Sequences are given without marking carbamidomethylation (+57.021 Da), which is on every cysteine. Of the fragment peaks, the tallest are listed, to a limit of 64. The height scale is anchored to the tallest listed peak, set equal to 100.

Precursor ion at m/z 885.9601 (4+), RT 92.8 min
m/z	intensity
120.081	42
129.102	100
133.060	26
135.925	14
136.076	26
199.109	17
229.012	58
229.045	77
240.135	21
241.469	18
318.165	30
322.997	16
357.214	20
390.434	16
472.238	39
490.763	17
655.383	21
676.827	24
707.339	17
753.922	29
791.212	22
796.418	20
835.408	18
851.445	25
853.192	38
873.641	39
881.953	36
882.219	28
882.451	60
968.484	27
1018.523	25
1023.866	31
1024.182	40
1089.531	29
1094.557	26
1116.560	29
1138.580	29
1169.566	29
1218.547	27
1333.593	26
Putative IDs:
* KEVDPQGLRTIGVITKLDLMDEGTDARDVLEN (prob. 90%)
Modified residues: none; Theoretical neutral mass: 3539.8141 Da; Explained intensity: 22%; Order taken from the database: K1-V3, P5-I14, T15-D18, L19-M20, G23-E31
Peak assignments:
y1 +N: 133.060
y10: 1089.531
y11 +E: 1218.547
y12 +D: 1333.593
y28+++: 1023.866
b3 +KEV: 357.214
b4 +D: 472.238
b14++: 753.922
b18+++: 655.383
b2-H2O: 240.135

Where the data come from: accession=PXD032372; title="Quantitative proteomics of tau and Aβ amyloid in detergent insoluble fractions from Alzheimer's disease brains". Organism of origin: Homo sapiens. Sample conditions: material: frontal cortex; clinical group: Alzheimer's disease. The peptides come from proteins digested with Lys-N. How were the spectra acquired? On Orbitrap Eclipse, using HCD.